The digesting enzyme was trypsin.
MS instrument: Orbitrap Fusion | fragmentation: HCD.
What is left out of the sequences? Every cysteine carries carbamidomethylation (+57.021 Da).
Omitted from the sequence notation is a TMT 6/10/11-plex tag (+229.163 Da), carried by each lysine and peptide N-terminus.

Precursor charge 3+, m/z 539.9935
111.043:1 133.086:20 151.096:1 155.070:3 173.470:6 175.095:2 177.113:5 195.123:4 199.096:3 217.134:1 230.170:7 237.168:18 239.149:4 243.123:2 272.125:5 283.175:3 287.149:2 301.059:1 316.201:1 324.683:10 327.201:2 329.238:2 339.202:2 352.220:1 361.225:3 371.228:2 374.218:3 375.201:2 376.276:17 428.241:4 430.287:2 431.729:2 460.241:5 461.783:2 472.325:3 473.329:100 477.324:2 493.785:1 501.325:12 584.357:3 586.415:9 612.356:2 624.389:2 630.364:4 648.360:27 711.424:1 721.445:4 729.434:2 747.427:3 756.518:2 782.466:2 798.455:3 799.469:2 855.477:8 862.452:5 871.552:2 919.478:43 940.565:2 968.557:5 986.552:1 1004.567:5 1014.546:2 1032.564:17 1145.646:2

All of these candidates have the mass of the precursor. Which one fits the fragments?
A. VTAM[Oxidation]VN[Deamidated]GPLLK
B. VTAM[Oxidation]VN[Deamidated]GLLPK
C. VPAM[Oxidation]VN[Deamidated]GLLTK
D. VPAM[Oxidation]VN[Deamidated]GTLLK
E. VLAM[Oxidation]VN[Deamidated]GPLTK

B, peptide VTAM[Oxidation]VN[Deamidated]GLLPK. The counts of b and y ions that match are 10 for A, 15 for B, 3 for C, 2 for D and 3 for E.

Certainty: 0.99
Assignments:
cleaved tag	230.170
y2++	237.168
int(VN[Deamidated]G)	272.125
b1	329.238
y1	376.276
b2	430.287
y2	473.329
b3	501.325
b4-CH4SO	584.357
y3	586.415
b4	648.360
b5	747.427
y5	756.518
b6-CH4SO	798.455
b7-CH4SO	855.477
b6	862.452
y6	871.552
b7	919.478
b8-CH4SO	968.557
a8	1004.567
b8-H2O	1014.546
b8	1032.564
b9	1145.646